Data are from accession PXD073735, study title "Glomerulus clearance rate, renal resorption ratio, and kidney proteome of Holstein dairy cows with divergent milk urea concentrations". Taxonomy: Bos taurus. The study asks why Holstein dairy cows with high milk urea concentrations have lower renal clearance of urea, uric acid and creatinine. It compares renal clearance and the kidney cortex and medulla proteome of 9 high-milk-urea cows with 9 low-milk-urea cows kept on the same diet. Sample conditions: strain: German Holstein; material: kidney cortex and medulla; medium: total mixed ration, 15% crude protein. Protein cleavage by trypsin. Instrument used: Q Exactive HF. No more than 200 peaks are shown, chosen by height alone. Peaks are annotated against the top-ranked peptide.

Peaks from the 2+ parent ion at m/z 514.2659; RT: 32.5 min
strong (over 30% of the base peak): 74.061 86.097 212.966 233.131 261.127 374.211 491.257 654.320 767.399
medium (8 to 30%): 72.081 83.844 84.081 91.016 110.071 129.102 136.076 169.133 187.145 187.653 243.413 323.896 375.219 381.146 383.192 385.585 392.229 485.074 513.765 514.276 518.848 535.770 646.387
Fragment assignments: 491.257 = y(5); 654.320 = y(6) +Y; 767.399 = y(7) +I; 261.127 = b(2) +M[Oxidation]L; 374.211 = b(3) +I; 233.131 = a(2); 74.061 = T immonium; 86.097 = L/I immonium; 136.076 = Y immonium
Ranking:
1) M[Oxidation]LIYGATSR [fairly confident, 90%]
Modifications: oxidation on M1 | Elemental formula: C44H74N12O14S | Calculated mass: 1026.5168 Da | Error: +0.4 ppm | Share of listed intensity explained: 57% | Backbone bonds with an ion: 3 of 8 | Precursor neutral mass: 1026.517 Da | Residues the ladder does not order: M1-L2, G5-R9